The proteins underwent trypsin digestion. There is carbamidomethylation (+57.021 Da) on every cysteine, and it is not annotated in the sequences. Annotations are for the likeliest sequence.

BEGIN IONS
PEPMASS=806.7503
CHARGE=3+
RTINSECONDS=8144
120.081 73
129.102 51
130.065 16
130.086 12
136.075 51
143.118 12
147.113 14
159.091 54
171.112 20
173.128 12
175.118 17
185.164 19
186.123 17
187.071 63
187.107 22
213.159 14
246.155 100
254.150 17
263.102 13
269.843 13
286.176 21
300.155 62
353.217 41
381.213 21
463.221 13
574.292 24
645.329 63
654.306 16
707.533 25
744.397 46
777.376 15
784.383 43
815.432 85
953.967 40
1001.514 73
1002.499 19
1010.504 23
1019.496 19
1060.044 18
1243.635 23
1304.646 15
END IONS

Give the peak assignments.
| m/z | ion |
|---|---|
| 175.118 | y1 |
| 246.155 | y2 |
| 574.292 | y5 |
| 645.329 | y6 |
| 744.397 | y7 |
| 815.432 | y8 |
| 1001.514 | y9 |
| 1243.635 | y11 |
| 953.967 | y17++ |
| 1010.504 | y18++ |
| 1060.044 | y19++ |
| 187.071 | b2 |
| 300.155 | b3 |
| 1304.646 | b12 |
| 381.213 | b4-H2O |
| 143.118 | int(GI-CO) |
| 171.112 | int(GI) |
| 185.164 | int(IV-CO) |
| 186.123 | int(GK) |
| 213.159 | int(IV) |
| 136.075 | immonium Y |
| 159.091 | immonium W |

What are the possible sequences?
EGIVLYDAEGKELWAVANVDAR, near certain, 99%

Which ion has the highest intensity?
m/z 246.155 represents y2, namely the last 2 residues (AR), charge 1+.

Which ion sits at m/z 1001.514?
The ion y9 gives the peak at m/z 1001.514; it corresponds to the last 9 residues (WAVANVDAR), charge 1+.

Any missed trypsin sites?
1 altogether: after K11.

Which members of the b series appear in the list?
b2, b3 and b12.